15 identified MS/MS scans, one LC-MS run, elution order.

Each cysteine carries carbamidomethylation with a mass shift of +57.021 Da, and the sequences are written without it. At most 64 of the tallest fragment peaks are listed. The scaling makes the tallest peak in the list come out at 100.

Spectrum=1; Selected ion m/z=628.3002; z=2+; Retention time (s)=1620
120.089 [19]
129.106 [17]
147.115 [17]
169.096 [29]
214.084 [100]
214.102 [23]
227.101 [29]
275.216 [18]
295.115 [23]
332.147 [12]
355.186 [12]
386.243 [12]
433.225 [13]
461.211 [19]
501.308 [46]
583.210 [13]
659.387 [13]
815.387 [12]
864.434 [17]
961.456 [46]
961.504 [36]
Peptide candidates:
  FM[+15.9949]PAYEPEKK (probable, 90%)
Bonds covered: 4 of 9
Organism: Helicobacter pylori
Peaks accounted for: y4 = 501.308, y8 = 961.504, b2 = 295.115, y1 = 147.115, y7 = 864.434, y3-H2O = 386.243

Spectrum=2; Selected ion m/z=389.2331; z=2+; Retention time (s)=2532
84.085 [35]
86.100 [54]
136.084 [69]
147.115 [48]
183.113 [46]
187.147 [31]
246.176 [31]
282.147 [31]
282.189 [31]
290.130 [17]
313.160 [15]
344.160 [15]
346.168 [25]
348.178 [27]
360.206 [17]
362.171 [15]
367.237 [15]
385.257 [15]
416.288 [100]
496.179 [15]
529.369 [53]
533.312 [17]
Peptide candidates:
  M[+15.9949]TIGLVK (probable, 90%)
Bonds covered: 3 of 6
Peaks accounted for: y4 = 416.288, y5 = 529.369, y1 = 147.115, b3-H2O = 344.160, b3 = 362.171

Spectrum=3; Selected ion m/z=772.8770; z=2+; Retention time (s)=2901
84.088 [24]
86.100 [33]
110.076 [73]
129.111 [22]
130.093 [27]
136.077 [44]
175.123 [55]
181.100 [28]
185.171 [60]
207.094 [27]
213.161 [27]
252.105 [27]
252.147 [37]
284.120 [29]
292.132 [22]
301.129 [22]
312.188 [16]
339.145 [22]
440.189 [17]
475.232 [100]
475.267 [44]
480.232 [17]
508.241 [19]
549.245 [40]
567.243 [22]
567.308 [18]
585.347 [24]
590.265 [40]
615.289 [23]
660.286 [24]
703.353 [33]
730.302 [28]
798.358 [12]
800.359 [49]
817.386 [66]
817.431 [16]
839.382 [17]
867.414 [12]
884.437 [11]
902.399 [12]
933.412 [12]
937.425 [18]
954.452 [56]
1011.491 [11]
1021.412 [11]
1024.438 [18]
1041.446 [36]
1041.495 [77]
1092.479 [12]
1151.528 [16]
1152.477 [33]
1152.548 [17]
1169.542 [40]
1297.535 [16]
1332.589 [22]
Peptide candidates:
  LVYQSHNIDYHR (secure, 99%)
Bonds covered: 8 of 11
Organism: Helicobacter pylori
Peaks accounted for: y3 = 475.232, y8 = 1041.495, y6 = 817.386, y7 = 954.452, y6-NH3 = 800.359, Imm-Y = 136.077, y4 = 590.265, y9 = 1169.542, y5 = 703.353, b2 = 213.161, y10 = 1332.589, y7-NH3 = 937.425, y9-H2O = 1151.528

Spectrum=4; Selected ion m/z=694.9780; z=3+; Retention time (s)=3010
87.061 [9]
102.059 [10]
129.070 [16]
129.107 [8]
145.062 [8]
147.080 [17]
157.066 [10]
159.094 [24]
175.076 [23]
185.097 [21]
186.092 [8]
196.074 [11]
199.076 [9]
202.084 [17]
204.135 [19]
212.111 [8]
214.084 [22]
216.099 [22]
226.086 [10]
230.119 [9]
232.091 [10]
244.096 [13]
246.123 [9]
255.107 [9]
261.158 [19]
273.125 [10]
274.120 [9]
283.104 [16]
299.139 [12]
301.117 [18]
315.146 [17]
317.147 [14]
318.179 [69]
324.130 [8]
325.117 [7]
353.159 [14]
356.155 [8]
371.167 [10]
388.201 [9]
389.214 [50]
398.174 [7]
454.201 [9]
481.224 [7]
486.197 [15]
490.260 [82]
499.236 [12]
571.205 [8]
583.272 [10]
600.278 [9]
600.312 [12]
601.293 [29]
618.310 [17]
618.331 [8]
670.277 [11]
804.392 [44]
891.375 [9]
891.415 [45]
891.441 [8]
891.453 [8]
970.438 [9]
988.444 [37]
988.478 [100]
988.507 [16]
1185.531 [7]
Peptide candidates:
  SSSGSSGGATTNTPSWQTAGGGK (probable, 90%)
Bonds covered: 9 of 22
Peaks accounted for: y10 = 988.478, y6 = 490.260, y4 = 318.179, y5 = 389.214, y8 = 804.392, y7-NH3 = 601.293, Imm-W = 159.094, internal SSG-H2O = 214.084, internal TN = 216.099, y2 = 204.135, y3 = 261.158, b4-H2O = 301.117, internal WQ = 315.146, y7 = 618.310, internal SGG = 202.084, internal TTN = 317.147, b3-H2O = 244.096, y7-H2O = 600.312, internal SSG = 232.091, internal SW = 274.120, internal SW-CO = 246.123, internal PSWQT = 600.278, y9 = 891.441, internal SG = 145.062

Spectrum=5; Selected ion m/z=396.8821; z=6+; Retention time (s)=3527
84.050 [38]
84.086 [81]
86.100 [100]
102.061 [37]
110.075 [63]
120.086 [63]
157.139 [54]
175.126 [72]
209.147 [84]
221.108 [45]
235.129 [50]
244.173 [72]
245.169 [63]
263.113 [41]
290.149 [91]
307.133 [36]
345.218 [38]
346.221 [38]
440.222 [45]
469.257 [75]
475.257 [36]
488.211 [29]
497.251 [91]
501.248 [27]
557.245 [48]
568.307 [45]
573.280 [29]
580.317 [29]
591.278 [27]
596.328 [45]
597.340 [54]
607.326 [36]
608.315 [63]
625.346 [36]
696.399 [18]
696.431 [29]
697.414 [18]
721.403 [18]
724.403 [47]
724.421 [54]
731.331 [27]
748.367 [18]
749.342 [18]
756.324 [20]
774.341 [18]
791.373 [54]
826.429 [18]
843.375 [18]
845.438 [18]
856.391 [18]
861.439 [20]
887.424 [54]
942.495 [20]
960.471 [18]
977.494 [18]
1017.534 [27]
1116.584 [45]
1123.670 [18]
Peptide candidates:
  KGDRPAVVNGEHVIITERDDR (probable, 90%)
Bonds covered: 8 of 20
Organism: Helicobacter pylori
Peaks accounted for: y2 = 290.149, b9 2+ = 469.257, y16 3+ = 608.315, y6 = 791.373, y7-NH3 = 887.424, b7 = 724.403, b4-NH3 = 440.222, y9 = 1116.584, b6-H2O = 607.326, b6 = 625.346, y8 = 1017.534, y6-NH3 = 774.341

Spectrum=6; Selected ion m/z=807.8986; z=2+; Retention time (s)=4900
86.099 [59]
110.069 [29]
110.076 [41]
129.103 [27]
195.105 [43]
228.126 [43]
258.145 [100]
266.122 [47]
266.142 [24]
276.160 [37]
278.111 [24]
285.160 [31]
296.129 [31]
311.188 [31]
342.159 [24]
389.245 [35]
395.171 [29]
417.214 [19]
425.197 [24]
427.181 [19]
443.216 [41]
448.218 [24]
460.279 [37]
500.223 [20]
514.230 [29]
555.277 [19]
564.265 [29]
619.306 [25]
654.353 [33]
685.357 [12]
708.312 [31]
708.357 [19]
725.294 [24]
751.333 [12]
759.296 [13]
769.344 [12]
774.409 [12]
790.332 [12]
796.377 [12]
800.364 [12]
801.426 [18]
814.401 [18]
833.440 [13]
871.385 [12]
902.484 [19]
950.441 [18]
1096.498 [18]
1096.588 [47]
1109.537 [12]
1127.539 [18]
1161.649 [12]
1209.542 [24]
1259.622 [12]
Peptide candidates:
  AGLNYGHTFGHAIEK (secure, 99%)
Bonds covered: 7 of 14
Organism: Helicobacter pylori
Peaks accounted for: y2-H2O = 258.145, Imm-L/I = 86.099, y2 = 276.160, y4 = 460.279, y3 = 389.245, y6 = 654.353, internal GLN = 285.160, Imm-H = 110.069, y1-H2O = 129.103, internal FGH = 342.159, internal GLNY = 448.218, b12-NH3 = 1209.542, y8 = 902.484, y7 = 801.426, b8 = 814.401, b8-H2O = 796.377, y11 = 1259.622

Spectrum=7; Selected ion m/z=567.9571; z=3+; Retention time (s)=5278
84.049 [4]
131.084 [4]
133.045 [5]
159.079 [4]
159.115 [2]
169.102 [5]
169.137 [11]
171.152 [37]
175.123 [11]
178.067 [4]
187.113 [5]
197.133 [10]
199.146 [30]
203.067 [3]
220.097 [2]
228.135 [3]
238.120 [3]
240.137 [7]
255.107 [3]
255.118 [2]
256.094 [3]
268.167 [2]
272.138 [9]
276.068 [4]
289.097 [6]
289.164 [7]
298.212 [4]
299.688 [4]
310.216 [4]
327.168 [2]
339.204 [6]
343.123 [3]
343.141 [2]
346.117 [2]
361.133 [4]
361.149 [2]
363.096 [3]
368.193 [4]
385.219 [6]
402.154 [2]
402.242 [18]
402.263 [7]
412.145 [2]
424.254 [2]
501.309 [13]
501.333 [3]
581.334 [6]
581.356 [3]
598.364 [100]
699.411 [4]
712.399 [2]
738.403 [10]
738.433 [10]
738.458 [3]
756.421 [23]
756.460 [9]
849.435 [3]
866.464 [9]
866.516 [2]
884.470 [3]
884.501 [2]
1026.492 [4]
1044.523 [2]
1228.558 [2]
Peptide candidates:
  VVVSASDCQGTPVLNR (secure, 99%)
Bonds covered: 9 of 15
Peaks accounted for: y5 = 598.364, a2 = 171.152, b2 = 199.146, y3 = 402.242, y4 = 501.309, y7-H2O = 738.433, y2-NH3 = 272.138, y2 = 289.164, y3-NH3 = 385.219, internal CQ = 289.097, y5-NH3 = 581.334, internal SASD = 361.133, y5 2+ = 299.688, y6 = 699.411, b3 = 298.212, internal SDC = 363.096, internal SD = 203.067, internal LN = 228.135, internal CQG = 346.117, y9 = 1044.523, y8 = 884.501, y11-H2O = 1228.558, internal PVLN = 424.254

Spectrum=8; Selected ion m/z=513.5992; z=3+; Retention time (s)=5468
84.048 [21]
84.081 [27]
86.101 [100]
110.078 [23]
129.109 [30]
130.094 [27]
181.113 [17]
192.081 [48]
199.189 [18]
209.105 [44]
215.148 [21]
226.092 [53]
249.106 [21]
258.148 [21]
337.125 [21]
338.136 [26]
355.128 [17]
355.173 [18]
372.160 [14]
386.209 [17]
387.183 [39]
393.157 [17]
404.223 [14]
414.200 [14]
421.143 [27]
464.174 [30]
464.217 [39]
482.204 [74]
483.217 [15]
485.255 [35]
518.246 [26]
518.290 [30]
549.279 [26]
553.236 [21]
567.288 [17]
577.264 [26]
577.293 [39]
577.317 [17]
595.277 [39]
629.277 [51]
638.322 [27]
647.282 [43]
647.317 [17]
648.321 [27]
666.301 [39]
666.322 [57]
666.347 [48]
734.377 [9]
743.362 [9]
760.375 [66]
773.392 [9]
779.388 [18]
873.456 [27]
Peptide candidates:
  AHEGSIALLENQEK (probable, 90%)
Bonds covered: 6 of 13
Organism: Helicobacter pylori
Peaks accounted for: b5 = 482.204, y6 = 760.375, b7 = 666.322, y5-H2O = 629.277, b2 = 209.105, y3-NH3 = 387.183, b6 = 595.277, Imm-K-NH3 = 84.081, b7-H2O = 648.321, y7 = 873.456, b6-H2O = 577.264, y2-H2O = 258.148, y3-H2O = 386.209, a6 = 567.288, y13 2+ = 734.377, y6-NH3 = 743.362

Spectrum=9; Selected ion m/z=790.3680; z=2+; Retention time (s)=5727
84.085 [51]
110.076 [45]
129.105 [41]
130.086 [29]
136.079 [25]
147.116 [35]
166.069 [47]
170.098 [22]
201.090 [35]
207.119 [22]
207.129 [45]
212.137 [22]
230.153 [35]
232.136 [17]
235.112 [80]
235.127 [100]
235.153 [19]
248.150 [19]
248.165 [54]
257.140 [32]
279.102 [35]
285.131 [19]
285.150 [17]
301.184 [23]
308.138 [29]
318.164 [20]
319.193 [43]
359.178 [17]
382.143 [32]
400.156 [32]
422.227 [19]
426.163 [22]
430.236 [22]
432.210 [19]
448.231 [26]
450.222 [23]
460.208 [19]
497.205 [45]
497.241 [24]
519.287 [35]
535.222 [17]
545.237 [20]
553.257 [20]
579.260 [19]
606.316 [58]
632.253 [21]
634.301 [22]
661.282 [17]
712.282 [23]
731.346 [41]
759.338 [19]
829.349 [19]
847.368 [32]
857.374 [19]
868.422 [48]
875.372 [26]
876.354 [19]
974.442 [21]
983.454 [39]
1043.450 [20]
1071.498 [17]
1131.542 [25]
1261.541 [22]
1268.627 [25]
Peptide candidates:
  GGTPHFDYVSAEATK (secure, 99%)
Bonds covered: 7 of 14
Organism: Helicobacter pylori
Peaks accounted for: y6 = 606.316, y2 = 248.165, y3 = 319.193, y9 = 983.454, y5 = 519.287, y2-H2O = 230.153, y1-NH3 = 130.086, b8 = 875.372, y3-H2O = 301.184, y11 2+ = 634.301, y4-H2O = 430.236, b12 = 1261.541, b9 = 974.442, b10-H2O = 1043.450, b6-H2O = 579.260, b8-H2O = 857.374

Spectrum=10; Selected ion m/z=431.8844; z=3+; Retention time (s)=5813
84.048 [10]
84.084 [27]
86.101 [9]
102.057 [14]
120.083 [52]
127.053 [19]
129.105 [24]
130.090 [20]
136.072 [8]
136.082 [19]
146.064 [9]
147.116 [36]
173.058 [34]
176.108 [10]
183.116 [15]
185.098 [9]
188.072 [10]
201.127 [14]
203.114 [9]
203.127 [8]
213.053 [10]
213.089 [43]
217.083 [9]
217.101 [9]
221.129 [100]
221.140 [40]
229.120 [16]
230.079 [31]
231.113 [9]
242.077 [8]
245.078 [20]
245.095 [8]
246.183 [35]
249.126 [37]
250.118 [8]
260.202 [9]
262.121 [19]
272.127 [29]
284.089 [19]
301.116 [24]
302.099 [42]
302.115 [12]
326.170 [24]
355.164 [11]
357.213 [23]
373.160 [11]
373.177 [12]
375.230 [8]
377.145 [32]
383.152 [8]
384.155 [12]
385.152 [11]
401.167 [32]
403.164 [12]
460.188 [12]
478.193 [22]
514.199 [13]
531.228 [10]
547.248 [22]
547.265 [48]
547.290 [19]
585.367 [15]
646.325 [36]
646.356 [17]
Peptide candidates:
  TFNDAVVGDEVK (probable, 90%)
Bonds covered: 7 of 11
Peaks accounted for: a2 = 221.129, Imm-F = 120.083, y5 = 547.265, internal GDE = 302.099, b2 = 249.126, y1 = 147.116, y2 = 246.183, internal FND = 377.145, internal VGDE = 401.167, internal VGD = 272.127, y1-H2O = 129.105, internal NDA = 301.116, y3-H2O = 357.213, b4 = 478.193, internal GDE-H2O = 284.089, y6 = 646.356, Imm-E = 102.057, b4-H2O = 460.188, b5-H2O = 531.228, b2-H2O = 231.113, y3 = 375.230

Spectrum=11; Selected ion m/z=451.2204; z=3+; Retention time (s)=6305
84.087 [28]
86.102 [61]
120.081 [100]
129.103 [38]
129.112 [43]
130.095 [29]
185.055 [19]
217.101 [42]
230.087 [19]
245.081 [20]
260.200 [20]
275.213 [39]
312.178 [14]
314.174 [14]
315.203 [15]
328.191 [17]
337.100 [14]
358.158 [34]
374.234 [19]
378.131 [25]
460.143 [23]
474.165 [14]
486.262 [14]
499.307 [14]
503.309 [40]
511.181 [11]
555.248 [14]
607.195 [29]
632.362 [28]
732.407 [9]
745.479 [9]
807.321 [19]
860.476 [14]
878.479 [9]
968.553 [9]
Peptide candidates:
  FDDNDLEDLKK (secure, 99%)
Bonds covered: 6 of 10
Peaks accounted for: Imm-F = 120.081, y4 = 503.309, y2 = 275.213, y1-H2O = 129.103, b5 = 607.195, y5 = 632.362, b3 = 378.131, b4-H2O = 474.165, y7 = 860.476

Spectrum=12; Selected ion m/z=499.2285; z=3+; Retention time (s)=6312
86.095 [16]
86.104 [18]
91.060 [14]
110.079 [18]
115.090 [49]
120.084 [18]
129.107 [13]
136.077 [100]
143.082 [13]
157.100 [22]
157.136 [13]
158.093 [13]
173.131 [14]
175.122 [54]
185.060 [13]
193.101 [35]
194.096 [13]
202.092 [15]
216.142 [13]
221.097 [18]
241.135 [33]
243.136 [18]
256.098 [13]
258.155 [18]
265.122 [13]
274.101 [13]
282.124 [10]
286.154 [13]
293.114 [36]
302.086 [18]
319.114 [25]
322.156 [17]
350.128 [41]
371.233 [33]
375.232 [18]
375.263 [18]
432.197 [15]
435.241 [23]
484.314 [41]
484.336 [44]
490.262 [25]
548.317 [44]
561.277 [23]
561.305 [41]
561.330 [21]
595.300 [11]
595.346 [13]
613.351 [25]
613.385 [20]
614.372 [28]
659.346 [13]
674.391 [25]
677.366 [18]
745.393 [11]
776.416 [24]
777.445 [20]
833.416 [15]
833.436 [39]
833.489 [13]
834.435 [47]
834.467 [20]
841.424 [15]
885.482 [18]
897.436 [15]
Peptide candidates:
  AADDSSGM[+15.9949]AIADSLR (probable, 85%)
  anything else (outside chance, 15%)
Bonds covered: 6 of 14
Organism: Helicobacter pylori
Peaks accounted for: y1 = 175.122, y5 = 561.305, y6 = 674.391, y4 = 490.262, y9-CH4SO = 885.482, y3 = 375.232, Imm-L/I = 86.095, b2 = 143.082, y1-NH3 = 158.093

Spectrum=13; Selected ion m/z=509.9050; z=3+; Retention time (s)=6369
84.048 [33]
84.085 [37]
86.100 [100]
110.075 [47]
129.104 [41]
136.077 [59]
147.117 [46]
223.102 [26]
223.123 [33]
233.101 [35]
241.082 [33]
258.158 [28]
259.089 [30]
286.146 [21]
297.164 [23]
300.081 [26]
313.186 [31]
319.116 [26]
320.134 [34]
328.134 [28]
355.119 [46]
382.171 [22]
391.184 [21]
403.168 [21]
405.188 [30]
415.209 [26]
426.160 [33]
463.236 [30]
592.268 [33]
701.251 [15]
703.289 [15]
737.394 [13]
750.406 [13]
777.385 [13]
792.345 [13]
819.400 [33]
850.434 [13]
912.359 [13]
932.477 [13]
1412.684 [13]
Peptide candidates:
  EESYSIVQENAMK (probable, 90%)
Bonds covered: 5 of 12
Organism: Helicobacter pylori
Peaks accounted for: Imm-Y = 136.077, y5 = 592.268, b2-H2O = 241.082, y7 = 819.400, y4 = 463.236, b2 = 259.089, y6-NH3 = 703.289, y8 = 932.477

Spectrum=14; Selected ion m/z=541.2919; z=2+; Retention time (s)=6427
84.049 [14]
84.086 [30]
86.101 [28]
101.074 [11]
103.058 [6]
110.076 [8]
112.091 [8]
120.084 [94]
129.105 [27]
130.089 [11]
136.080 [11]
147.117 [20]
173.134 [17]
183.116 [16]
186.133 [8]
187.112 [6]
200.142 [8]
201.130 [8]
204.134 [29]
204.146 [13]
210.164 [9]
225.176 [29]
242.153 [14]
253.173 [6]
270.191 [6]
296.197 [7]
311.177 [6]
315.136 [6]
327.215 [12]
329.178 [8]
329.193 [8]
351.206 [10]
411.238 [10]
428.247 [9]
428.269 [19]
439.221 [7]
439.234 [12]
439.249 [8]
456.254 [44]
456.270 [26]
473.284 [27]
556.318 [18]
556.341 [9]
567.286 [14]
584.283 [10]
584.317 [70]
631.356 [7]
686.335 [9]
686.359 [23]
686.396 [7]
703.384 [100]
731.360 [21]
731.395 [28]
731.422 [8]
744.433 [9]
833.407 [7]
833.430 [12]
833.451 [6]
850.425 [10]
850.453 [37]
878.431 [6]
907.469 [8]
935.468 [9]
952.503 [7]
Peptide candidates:
  RLGEQFFGK (secure, 99%)
Bonds covered: 7 of 8
Peaks accounted for: b5 = 584.317, b4 = 456.254, y2 = 204.134, b6 = 731.395, a5 = 556.318, b5-NH3 = 567.286, b4-NH3 = 439.234, b3 = 327.215, y3 = 351.206, b8 = 935.468, y8-H2O = 907.469, b2 = 270.191

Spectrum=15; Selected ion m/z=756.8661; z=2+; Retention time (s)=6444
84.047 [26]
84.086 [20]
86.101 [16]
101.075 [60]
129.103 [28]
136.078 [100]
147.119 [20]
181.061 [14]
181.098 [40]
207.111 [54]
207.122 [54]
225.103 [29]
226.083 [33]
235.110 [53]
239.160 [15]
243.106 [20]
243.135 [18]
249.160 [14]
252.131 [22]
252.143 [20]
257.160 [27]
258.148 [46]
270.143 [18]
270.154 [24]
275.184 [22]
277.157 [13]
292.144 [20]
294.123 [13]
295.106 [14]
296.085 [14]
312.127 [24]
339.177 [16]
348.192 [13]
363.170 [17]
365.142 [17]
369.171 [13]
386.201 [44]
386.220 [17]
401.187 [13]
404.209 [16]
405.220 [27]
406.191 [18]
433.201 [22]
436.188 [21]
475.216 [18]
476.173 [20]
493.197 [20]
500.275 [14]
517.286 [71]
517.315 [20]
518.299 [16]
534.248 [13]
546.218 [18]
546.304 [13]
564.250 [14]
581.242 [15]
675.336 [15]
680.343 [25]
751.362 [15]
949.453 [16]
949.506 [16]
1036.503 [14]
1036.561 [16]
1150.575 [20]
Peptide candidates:
  AYQNSPTAYLEQK (probable, 90%)
Bonds covered: 4 of 12
Peaks accounted for: Imm-Y = 136.078, a2 = 207.111, b2 = 235.110, y2-NH3 = 258.148, y3-H2O = 386.201, y1-H2O = 129.103, y10 = 1150.575, b3 = 363.170, y3 = 404.209, y8 = 949.506, internal PTAYLE = 675.336, b5 = 564.250, y4-NH3 = 500.275, internal AYL = 348.192

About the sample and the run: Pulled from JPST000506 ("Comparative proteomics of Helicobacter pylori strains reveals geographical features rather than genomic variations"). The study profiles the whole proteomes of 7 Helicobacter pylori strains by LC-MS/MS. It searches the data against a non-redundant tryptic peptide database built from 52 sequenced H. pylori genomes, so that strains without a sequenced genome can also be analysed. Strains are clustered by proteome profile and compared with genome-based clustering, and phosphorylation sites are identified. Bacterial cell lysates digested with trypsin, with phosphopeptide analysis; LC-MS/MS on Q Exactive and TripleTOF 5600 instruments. Recorded for this sample: organism: Helicobacter pylori. For digestion, trypsin was used.